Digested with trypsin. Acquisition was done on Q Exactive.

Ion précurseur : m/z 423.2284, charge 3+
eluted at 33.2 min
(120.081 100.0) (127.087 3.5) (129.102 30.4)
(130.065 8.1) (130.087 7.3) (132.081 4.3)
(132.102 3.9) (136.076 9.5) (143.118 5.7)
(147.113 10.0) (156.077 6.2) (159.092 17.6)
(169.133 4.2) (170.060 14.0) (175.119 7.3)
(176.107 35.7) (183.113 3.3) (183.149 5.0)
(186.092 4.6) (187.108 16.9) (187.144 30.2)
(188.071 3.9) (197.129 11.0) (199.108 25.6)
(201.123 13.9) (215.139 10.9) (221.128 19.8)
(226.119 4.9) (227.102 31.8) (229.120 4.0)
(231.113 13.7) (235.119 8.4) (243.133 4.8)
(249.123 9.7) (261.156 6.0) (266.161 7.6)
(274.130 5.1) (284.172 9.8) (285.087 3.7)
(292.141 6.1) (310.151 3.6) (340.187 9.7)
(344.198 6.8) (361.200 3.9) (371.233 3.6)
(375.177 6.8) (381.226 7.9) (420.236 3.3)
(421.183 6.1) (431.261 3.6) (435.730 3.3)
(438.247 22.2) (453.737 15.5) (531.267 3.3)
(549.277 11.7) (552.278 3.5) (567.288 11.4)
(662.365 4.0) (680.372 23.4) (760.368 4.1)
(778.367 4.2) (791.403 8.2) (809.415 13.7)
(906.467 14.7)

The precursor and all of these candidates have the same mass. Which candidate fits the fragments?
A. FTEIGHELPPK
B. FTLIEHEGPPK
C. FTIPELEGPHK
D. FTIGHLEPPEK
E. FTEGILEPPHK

The answer is FTIPELEGPHK, option C. Ion types: b and y; matched: 2 for A, 5 for B, 10 for C, 5 for D and 4 for E.

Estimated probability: 99%
What each peak is: imm(F) = 120.081, PE internal = 227.102, y1-H2O = 129.102, TI-CO internal = 187.144, PE-CO internal = 199.108, y6 = 680.372, y4 = 438.247, a2 = 221.128, y8++ = 453.737, y8 = 906.467, b2-H2O = 231.113, y7 = 809.415, y5-H2O = 549.277, y5 = 567.288, TI-H2O internal = 197.129, TI internal = 215.139, y1 = 147.113, y2 = 284.172, b2 = 249.123, IPE internal = 340.187, PH internal = 235.119, y7-H2O = 791.403, y3 = 381.226, y2-H2O = 266.161, y1-NH3 = 130.087, b3-H2O = 344.198, EGPH internal = 421.183, GPH internal = 292.141, EL internal = 243.133, y6-H2O = 662.365, b10-H2O++ = 552.278, y4-H2O = 420.236